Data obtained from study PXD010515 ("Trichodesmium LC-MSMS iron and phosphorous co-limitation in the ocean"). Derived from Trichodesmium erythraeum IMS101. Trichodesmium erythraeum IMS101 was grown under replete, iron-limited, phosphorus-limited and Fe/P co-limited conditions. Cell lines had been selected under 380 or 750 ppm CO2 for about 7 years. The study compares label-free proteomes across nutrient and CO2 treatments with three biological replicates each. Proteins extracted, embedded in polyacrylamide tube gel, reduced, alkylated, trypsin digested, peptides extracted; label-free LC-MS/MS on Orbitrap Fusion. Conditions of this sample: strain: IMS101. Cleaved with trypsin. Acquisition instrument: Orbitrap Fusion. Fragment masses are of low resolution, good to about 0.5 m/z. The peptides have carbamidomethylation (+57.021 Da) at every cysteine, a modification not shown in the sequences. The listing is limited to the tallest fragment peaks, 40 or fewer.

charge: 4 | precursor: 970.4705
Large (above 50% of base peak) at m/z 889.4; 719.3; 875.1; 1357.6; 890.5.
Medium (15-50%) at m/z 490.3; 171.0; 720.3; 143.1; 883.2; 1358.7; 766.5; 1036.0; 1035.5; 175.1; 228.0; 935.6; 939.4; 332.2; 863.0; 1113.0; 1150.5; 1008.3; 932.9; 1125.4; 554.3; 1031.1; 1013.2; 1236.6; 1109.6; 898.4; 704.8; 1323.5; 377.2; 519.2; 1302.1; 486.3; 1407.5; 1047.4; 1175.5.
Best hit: AVGFEDSDFTKPIIGVANAHSTITPCNM(+15.99)GINDLAMR
Reliability: good, 90%
PTMs: oxidation on M28 | Precursor mass error: +2.4 ppm | Matched intensity: 47% | Cleavages seen: 11 of 35 | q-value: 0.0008 | Protein match: Dihydroxy-acid dehydratase (ilvD, Q11AD1) | Protein's organism: Trichodesmium erythraeum | Measured neutral mass: 3877.853 Da
Peak annotations: 143.1: a2; 171.0: b2; 175.1: y1; 228.0: b3; 377.2: y3; 486.3: b5-H2O; 490.3: y4; 519.2: y9++; 704.8: b13++ or y12++; 719.3: y6; 720.3: y6 M+1; 889.4: y8; 890.5: y8 M+1; 1035.5: b20++; 1150.5: y10; 1236.6: y23++ or b24++; 1407.5: y12